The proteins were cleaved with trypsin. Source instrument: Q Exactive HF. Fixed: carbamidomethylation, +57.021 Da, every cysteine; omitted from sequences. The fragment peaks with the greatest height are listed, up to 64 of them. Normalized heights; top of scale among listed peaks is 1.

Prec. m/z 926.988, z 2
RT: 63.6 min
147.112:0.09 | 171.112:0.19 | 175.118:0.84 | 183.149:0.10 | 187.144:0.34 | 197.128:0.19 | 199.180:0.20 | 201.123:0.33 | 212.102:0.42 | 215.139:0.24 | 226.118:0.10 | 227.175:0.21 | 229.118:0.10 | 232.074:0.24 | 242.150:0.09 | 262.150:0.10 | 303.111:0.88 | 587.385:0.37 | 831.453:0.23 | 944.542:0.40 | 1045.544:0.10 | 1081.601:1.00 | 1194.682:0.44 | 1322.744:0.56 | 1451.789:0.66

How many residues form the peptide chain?
A total of 17 residues.

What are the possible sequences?
ACAVEGALHLEDILVSR
Reliability: confident, 99%

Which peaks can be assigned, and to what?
{"y1+": 175.12, "y2+": 262.15, "y5+": 587.39, "y7+": 831.45, "y8+": 944.54, "y9+": 1081.60, "y10+": 1194.68, "y12+": 1322.74, "y13+": 1451.79, "b2+": 232.07, "b3+": 303.11, "int(AV)": 171.11, "int(IL-CO)": 199.18, "int(VE-CO)": 201.12, "int(IL)": 227.18, "int(VE)": 229.12, "int(GAL)": 242.15}

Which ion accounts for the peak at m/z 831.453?
What appears at m/z 831.453 is y7+, namely the last 7 residues (EDILVSR), charge 1+.

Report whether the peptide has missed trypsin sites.
None were missed.

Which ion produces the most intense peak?
The ion observed at m/z 1081.601 is y9+. It represents the last 9 residues (HLEDILVSR), charge 1+.

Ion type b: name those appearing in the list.
b2 and b3.